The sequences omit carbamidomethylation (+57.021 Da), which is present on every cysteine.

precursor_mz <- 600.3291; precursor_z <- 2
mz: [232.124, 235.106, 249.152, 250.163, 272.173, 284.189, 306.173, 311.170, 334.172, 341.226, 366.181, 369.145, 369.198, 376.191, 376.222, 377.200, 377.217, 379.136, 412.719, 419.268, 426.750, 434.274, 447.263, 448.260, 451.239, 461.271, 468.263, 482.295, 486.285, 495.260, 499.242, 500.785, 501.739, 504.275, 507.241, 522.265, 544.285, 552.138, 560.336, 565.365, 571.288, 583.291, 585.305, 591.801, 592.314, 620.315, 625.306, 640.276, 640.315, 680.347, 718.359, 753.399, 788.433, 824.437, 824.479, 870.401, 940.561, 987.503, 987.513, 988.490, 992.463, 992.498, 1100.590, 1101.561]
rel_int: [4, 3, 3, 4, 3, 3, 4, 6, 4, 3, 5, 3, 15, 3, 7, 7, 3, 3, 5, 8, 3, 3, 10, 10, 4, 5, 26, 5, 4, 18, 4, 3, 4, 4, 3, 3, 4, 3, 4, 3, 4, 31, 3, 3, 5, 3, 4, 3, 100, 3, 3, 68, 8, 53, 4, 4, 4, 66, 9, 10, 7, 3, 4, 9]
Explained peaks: y3 +HGR at 369.198, y4 +V at 468.263, y5 +D at 583.291, y6 +G at 640.315, y7 +I at 753.399, y7^2 at 377.200, y8 +A at 824.437, y8^2 at 412.719, y9 +Y at 987.503, y10 +L at 1100.590, b3 +VLY at 376.222, b4 +A at 447.263, b5 +I at 560.336, y4-NH3 at 451.239, b10-H2O^2 at 504.275, a4 at 419.268, int(YA) at 235.106, int(LYAI) at 461.271
Candidate peptides: {"VLYAIGDVHGR": "99%"}
PTMs: none
Molecular formula: C54H86N16O15
Precursor error: -1.8 ppm
Bonds covered: 8 of 10
Observed mass: 1198.644 Da
Order taken from the database: H9-R11

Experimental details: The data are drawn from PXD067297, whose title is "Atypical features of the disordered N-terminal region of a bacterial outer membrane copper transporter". The sample derives from Caulobacter vibrioides NA1000. Sample conditions: strain: NA1000; medium: PYE. The sample was digested using trypsin. Measurements were performed with timsTOF Pro as the instrument.